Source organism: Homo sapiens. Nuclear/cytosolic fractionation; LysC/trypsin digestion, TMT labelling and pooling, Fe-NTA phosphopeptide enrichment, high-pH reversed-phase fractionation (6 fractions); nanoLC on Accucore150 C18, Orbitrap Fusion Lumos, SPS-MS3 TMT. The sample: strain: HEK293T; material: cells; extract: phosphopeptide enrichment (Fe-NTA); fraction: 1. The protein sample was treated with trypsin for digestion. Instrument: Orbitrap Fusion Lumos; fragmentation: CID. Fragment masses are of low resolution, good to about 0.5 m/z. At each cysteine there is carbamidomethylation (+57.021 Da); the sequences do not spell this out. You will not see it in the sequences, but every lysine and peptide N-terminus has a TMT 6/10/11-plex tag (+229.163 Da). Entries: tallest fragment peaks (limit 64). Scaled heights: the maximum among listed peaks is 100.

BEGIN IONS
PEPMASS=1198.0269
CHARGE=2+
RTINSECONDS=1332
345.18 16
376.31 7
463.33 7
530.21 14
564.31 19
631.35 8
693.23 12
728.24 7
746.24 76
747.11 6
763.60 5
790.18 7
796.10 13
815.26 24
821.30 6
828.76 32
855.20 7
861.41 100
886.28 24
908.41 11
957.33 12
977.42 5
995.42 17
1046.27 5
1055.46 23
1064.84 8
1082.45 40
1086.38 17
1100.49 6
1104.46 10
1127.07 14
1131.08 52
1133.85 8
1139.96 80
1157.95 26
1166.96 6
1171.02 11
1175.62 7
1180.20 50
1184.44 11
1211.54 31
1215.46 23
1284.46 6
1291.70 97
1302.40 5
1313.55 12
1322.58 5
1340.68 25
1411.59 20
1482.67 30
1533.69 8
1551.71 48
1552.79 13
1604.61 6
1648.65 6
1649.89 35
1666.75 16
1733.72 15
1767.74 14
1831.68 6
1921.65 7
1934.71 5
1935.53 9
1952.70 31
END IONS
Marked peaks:
- 376.31: y1 +K
- 463.33: y2 +S
- 564.31: y3 +T
- 693.23: y4 +E
- 821.30: y5 +Q
- 908.41: y6 +S
- 995.42: y7 +S
- 1082.45: y8 +S
- 1211.54: y9 +E
- 1340.68: y10 +E
- 1411.59: y11 +A
- 1482.67: y12 +A
- 1649.89: y13 +S(ph)
- 345.18: b1 +D
- 530.21: b3 +GQ
- 631.35: b4 +T
- 746.24: b5 +D
- 1055.46: b8 +S(ph)AA
- 1184.44: b9 +E
- 1313.55: b10 +E
- 1831.68: b15
- 1322.58: y10-H2O
- 1551.71: y13-H3PO4
- 1666.75: y14-H3PO4
- 1767.74: y15-H3PO4
- 1952.70: y17-H3PO4
- 728.24: b5-H2O
- 815.26: b6-H3PO4
- 886.28: b7-H3PO4
- 957.33: b8-H3PO4
- 1086.38: b9-H3PO4
- 1215.46: b10-H3PO4
- 1302.40: b11-H3PO4
- 1604.61: b14-H3PO4
- 1733.72: b15-H3PO4
- 1921.65: b17-H3PO4
- 747.11: b5 13C
- 1552.79: y13-H3PO4 13C
Peptide: DGQTDS(ph)AAEESSSQETSK
Match confidence: firm, 99%
Precursor error: -3.5 ppm
Matched intensity: 54%
Protein's organism: Homo sapiens
Precursor neutral mass: 2394.039 Da